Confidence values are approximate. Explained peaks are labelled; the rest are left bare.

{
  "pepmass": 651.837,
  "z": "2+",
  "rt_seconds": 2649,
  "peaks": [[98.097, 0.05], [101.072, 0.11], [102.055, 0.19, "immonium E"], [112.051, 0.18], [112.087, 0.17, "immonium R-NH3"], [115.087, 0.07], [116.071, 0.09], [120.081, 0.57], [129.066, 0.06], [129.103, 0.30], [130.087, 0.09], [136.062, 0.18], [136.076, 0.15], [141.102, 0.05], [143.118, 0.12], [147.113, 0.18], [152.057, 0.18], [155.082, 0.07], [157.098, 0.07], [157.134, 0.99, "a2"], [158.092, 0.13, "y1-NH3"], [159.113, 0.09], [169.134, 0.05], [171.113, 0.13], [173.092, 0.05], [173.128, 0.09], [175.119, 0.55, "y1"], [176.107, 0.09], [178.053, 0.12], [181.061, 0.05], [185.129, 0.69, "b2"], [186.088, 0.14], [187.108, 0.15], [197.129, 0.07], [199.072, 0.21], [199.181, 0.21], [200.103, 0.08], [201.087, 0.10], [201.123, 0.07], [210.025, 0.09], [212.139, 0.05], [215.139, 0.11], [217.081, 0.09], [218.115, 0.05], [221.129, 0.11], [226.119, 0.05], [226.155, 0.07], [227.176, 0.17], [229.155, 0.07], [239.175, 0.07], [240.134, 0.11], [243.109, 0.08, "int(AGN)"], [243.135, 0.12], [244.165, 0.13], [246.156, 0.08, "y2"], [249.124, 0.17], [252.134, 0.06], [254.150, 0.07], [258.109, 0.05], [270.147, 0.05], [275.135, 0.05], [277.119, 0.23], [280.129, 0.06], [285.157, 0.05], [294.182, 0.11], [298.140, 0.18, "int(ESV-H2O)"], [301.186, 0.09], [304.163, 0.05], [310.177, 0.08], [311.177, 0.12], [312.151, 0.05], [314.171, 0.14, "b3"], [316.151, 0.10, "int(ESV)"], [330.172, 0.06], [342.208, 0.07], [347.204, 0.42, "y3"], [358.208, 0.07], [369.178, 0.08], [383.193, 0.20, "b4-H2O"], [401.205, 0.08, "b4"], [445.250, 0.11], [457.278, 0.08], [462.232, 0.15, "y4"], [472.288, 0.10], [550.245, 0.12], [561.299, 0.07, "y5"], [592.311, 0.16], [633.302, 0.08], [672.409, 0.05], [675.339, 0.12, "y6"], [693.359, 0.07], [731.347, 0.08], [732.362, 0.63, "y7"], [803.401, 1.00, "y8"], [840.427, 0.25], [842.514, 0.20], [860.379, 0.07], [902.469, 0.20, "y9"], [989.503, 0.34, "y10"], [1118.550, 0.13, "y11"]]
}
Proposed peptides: {"ALESVAGNVDTAR": "confident, 99%"}
Modifications: none | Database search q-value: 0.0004 | Protein match: Conserved transmembrane protein (MSMEI_4373, I7G5A6) | Species: Mycolicibacterium smegmatis | Precursor neutral mass: 1301.659 Da | Order taken from the database: A1-L2

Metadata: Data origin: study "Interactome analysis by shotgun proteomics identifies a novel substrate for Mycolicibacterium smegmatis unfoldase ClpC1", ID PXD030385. The sample is from Mycolicibacterium smegmatis MC2 155. Sample conditions: strain: MC2155; treatment: anti-FLAG co-immunoprecipitation. Digestion was done with trypsin. Instrument | Q Exactive.